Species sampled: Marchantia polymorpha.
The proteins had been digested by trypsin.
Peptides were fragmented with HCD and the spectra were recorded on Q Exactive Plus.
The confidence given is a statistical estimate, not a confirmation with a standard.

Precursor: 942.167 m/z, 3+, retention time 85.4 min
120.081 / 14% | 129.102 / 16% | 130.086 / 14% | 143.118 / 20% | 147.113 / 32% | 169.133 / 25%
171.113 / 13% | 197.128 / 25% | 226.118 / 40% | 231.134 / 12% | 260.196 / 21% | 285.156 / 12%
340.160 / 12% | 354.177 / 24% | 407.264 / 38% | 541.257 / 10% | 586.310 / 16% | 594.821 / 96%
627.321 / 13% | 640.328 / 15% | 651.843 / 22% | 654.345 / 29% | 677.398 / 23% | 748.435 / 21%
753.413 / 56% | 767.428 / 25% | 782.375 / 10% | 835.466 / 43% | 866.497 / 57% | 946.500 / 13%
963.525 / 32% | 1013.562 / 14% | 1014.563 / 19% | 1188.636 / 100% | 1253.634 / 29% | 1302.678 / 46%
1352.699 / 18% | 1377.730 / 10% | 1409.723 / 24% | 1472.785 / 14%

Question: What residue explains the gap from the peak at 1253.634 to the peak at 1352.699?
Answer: The residue mass of valine (V) is 99.068, which matches the gap of 99.065.

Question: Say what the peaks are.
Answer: y1 (147.113), y2 (260.196), y3 (407.264), y6 (677.398), y7 (748.435), y8 (835.466), y9 (963.525), y11 (1188.636), y11^2 (594.821), y12 (1302.678), y12^2 (651.843), y14 (1472.785), b2 (197.128), b7 (640.328), b8 (753.413), b9 (866.497), b13 (1253.634), b14 (1352.699), b15 (1409.723), y1-18 (129.102), y1-17 (130.086), y9-17 (946.500), y11-17^2 (586.310), a2 (169.133), GI-28 internal (143.118), GI internal (171.113), PQ internal (226.118), GIN internal (285.156), NPQ internal (340.160), PQQ internal (354.177), PPSTSA internal (541.257), imm(F) (120.081)

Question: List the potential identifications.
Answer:
- VPPSTSAIITNDGVGINPQQSAGNVFLK - almost certain